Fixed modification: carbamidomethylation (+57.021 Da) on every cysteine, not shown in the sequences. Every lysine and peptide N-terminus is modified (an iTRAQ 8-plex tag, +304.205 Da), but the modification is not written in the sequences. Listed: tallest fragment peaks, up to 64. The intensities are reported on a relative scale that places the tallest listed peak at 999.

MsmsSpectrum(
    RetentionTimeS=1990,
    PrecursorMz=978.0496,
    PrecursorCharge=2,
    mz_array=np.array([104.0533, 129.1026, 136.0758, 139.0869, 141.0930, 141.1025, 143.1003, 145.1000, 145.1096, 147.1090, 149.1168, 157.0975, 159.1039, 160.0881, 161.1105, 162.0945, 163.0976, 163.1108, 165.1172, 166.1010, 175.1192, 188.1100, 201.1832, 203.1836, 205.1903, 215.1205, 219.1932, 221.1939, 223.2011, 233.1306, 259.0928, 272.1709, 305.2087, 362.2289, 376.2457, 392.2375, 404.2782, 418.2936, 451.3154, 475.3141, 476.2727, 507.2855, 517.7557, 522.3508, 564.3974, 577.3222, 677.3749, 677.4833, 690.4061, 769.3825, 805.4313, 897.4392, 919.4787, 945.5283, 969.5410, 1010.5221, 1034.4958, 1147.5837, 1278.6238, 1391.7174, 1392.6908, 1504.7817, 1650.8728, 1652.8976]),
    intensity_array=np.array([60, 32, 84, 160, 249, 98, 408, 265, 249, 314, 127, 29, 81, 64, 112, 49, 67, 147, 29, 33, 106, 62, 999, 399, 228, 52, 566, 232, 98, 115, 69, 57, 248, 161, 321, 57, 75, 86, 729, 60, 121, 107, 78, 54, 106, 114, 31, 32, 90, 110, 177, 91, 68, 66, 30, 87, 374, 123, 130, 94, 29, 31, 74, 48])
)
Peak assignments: {"451.3154": "y1", "1034.4958": "b7", "305.2087": "whole tag", "805.4313": "b5", "362.2289": "b1", "1278.6238": "b9", "1147.5837": "b8", "476.2727": "b2", "577.3222": "b3", "564.3974": "y2", "1391.7174": "b10", "690.4061": "b4", "919.4787": "b6", "104.0533": "imm M", "677.4833": "y3", "1504.7817": "b11", "969.5410": "prec-17^2"}
Candidate peptides:
* GNTLDNDIMLIK (99%)
Molecular formula: C71[13C]14H147N21[15N]2O26S | Calculated monoisotopic mass: 1954.1019 Da | Precursor mass error: -8.8 ppm | Share of listed intensity explained: 28% | Backbone bonds with an ion: 11 of 11 | Measured neutral mass: 1954.085 Da

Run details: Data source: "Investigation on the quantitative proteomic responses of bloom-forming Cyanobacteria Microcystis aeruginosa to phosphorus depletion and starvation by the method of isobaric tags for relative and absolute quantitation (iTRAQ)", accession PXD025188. The sample analysed here came from Microcystis aeruginosa. The sample: strain: FACHB-905; material: cells; medium: BG-11 with varied phosphorus; time: 7 days; mixed conditions: phosphorus 5.4 mg/L (2 replicates), 0.054 mg/L (3 replicates), 0 mg/L (3 replicates); fraction: SCX fraction 5. The digestion used trypsin. Instrument: Q Exactive HF (fragmentation by HCD).